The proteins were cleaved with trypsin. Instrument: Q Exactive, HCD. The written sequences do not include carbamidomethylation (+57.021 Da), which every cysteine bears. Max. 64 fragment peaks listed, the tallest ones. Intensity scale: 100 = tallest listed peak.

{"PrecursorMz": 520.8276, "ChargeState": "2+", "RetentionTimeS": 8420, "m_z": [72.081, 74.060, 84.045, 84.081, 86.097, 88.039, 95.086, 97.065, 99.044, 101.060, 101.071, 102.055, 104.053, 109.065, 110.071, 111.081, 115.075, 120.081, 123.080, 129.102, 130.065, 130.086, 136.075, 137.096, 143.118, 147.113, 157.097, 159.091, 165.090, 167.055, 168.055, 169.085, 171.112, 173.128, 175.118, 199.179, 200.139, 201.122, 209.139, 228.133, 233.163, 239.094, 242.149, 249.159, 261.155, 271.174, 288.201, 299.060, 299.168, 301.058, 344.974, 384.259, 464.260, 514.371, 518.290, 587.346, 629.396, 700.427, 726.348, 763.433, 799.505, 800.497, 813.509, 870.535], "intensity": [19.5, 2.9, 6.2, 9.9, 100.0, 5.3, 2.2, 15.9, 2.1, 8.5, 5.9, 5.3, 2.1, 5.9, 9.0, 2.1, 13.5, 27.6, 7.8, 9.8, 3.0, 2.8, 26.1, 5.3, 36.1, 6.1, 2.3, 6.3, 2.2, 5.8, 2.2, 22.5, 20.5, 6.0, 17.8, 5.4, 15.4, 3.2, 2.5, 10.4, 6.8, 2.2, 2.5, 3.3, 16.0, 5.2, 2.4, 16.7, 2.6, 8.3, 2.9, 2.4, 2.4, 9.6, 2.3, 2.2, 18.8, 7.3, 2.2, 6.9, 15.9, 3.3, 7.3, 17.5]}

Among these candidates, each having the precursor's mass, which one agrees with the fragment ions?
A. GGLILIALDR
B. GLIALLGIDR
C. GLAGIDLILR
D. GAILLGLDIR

C
Matching b and y ions: 5 for A, 3 for B, 9 for C and 4 for D.

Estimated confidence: 0.99
Fragment annotation:
- immonium L/I, 86.097
- immonium D, 88.039
- a2, 143.118
- b2, 171.112
- y1, 175.118
- b3, 242.149
- y2-17, 271.174
- y2, 288.201
- b4, 299.168
- y3-17, 384.259
- y4, 514.371
- y5, 629.396
- y7, 799.505
- y8, 870.535